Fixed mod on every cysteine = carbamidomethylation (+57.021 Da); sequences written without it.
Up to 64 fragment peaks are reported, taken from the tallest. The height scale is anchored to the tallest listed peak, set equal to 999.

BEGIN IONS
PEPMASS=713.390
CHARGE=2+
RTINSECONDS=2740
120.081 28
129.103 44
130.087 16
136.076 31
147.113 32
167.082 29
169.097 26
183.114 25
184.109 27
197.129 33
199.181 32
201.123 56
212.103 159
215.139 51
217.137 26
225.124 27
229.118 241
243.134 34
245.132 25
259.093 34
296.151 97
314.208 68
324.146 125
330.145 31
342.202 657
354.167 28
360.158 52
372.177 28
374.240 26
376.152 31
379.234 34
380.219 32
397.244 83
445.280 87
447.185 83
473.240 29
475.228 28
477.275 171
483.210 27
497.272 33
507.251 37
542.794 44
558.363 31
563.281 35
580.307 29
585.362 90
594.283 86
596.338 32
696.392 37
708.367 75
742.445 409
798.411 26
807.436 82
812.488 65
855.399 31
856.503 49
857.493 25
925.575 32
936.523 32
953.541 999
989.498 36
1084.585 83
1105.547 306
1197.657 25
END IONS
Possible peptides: {"LDLMPNPSLAQVK": "almost certain, 99%"}
Modified residues: none
Calculated mass: 1424.7697 Da
Explained intensity: 63%
Protein: HAUS augmin-like complex subunit 1 (HAUS1, Q96CS2)
Taxon: Homo sapiens
Measured neutral mass: 1424.765 Da
Residues the ladder does not order: L1-D2, P5-N6, P7-S8, Q11-V12
Assignments: 953.541 is y9 | 342.202 is b3 | 742.445 is y7 | 229.118 is b2 | 477.275 is y9^2 | 212.103 is internal-PN | 445.280 is y4 | 1084.585 is y10 | 314.208 is a3 | 201.123 is a2 | 360.158 is internal-DLM | 542.794 is y10^2 | 129.103 is y1-H2O | 497.272 is internal-PSLAQ | 147.113 is y1 | 936.523 is y9-NH3 | 596.338 is internal-PSLAQV | 558.363 is y5 | 580.307 is internal-PNPSLA | 473.240 is b4 | 184.109 is internal-PN-CO | 217.137 is internal-LM-CO | 374.240 is y3 | 245.132 is internal-LM | 1197.657 is y11 | 130.087 is y1-NH3

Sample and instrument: Sample organism: Homo sapiens. Fragmentation | HCD.